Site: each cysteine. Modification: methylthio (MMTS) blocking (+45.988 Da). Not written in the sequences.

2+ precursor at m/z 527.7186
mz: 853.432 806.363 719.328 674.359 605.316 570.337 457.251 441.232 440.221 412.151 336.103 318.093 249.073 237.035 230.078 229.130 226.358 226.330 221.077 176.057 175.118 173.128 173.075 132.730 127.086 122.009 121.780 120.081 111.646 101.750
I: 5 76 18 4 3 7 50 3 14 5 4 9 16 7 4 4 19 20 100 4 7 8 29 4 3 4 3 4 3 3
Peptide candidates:
- CVSCLPGQR	99%
Calculated monoisotopic mass: 1053.4228 Da
Error: -0.1 ppm
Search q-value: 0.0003
Protein match: Talin-1 (TLN1, Q9Y490)
Location: 1199-1207
Measured neutral mass: 1053.423 Da
Fragment matches: a2 = 221.077, y7 = 806.363, y4 = 457.251, y6 = 719.328, b2 = 249.073, y4-NH3 = 440.221, b3-H2O = 318.093, y1 = 175.118, y5 = 570.337, int. SC = 237.035, a1 = 122.009, b3 = 336.103, y4++ = 229.130

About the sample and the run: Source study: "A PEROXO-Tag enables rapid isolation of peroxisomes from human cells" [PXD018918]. Sample: Homo sapiens. Conditions of this sample: strain: HEK293T; material: whole-cell lysate; extract: none (whole-cell digest); pool: Control-PEROXO and HA-PEROXO cells combined, high pH fractionated. Peptides were generated by digestion with trypsin. The data come from Q Exactive HF-X.